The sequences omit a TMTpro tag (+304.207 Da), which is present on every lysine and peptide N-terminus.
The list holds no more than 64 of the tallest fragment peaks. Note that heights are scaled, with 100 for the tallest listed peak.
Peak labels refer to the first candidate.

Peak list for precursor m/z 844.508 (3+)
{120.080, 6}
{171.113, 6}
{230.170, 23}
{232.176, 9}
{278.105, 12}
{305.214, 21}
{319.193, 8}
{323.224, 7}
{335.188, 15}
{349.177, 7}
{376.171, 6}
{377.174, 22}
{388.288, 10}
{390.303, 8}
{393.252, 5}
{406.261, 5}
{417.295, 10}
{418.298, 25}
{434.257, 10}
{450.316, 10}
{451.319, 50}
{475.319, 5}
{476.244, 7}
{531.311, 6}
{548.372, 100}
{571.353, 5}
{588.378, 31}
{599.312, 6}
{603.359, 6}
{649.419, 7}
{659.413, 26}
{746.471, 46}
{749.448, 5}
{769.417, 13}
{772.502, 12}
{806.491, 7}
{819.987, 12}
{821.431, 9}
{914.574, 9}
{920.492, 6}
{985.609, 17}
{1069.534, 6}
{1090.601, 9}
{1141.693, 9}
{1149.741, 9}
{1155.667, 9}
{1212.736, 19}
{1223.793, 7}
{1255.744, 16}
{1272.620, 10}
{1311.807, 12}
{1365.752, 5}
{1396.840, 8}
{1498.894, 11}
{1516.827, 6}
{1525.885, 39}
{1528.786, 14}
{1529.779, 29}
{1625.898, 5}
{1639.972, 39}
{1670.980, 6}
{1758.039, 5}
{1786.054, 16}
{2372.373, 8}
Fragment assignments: 451.319: y1, 548.372: y2, 649.419: y3, 746.471: y4, 418.298: b1, 475.319: b2, 1149.741: b5, 1396.840: b7, 1525.885: b8, 819.987: b9^2, 390.303: a1, 120.080: immonium F, 305.214: tag ion
Likeliest peptide: IGKLEGW[Trp->Kynurenin]ELFPTPK (prob. 0.85) / other (prob. 0.15)
Calculated mass: 2530.4981 Da | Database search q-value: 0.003 | Protein: NADH dehydrogenase [ubiquinone] 1 alpha subcomplex subunit 11 (Ndufa11, Q9D8B4) | Residues: 127-140 | Measured neutral mass: 2530.502 Da | Residues the ladder does not order: K3-E5, G6-W7

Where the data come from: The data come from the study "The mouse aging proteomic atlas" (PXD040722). Origin (species): Mus musculus. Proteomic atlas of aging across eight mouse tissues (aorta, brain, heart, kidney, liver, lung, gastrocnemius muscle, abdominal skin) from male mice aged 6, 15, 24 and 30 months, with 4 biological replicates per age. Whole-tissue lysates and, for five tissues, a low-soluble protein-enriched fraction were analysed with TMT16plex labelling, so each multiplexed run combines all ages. Sample details: strain: C57BL/6J; genotype: wild type; mixed in run: ages 6, 15, 24 and 30 months. Proteolysis: trypsin. For these measurements the instrument was Orbitrap Fusion Lumos.